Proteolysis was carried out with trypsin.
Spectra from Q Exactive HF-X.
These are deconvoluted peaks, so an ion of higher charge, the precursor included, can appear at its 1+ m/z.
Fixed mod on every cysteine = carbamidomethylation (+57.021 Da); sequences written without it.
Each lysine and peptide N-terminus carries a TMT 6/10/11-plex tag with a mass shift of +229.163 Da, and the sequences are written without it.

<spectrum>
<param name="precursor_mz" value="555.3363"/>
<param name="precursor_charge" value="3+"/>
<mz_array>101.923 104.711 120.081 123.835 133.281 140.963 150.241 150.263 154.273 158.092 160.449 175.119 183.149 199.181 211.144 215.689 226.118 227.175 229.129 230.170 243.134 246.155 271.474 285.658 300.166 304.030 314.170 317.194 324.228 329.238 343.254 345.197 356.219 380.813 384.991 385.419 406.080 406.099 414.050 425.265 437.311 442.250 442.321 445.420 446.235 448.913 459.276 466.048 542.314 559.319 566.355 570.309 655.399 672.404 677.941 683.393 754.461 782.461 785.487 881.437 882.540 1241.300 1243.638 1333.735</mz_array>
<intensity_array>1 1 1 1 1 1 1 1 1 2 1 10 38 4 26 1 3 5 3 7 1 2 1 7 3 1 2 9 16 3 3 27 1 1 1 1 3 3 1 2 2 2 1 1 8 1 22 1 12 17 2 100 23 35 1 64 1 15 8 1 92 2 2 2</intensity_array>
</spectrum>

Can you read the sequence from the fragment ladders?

The uncharged mass of the precursor at m/z 555.3363 (3+) is 1662.987 Da.

y fragments, read from the C-terminus, starting with one water and one proton (19.018):
y1 175.119: +156.101 = R
y2 246.155: +71.036 = A
y3 317.194: +71.039 = A
y4 446.235: +129.041 = E
y5 559.319: +113.084 = L/I
y6 672.404: +113.085 = L/I
y7 785.487: +113.083 = L/I
y8 882.540: +97.053 = P
Step from the last y ion to MH+: 781.45 = a gap, not read here

b series, read from the N-terminus, starting from a proton (1.007):
b1 345.197: +344.190 = D with the terminal +229.16
b2 442.250: +97.053 = P
b3 570.309: +128.059 = Q
b4 683.393: +113.084 = L/I
b5 782.461: +99.068 = V

It matches DPQLVPILIEAAR, which is 1662.987 Da by calculation. Caveat: nothing in these steps tells L from I.

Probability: 99%
Peak assignments: 158.092: y1-17, 175.119: y1, 183.149: internal PI-28, 199.181: internal IL-28, 211.144: internal PI, 226.118: internal PQ, 227.175: internal IL, 229.129: y2-17, 230.170: tag ion, 243.134: internal IE, 246.155: y2, 300.166: y3-17, 314.170: internal IEA, 317.194: y3, 324.228: internal PIL, 345.197: b1, 356.219: internal LIE, 437.311: internal PILI, 442.250: b2, 446.235: y4, 542.314: a3, 559.319: y5, 566.355: internal PILIE, 570.309: b3, 655.399: a4, 672.404: y6, 683.393: b4, 754.461: a5, 782.461: b5, 785.487: y7, 882.540: y8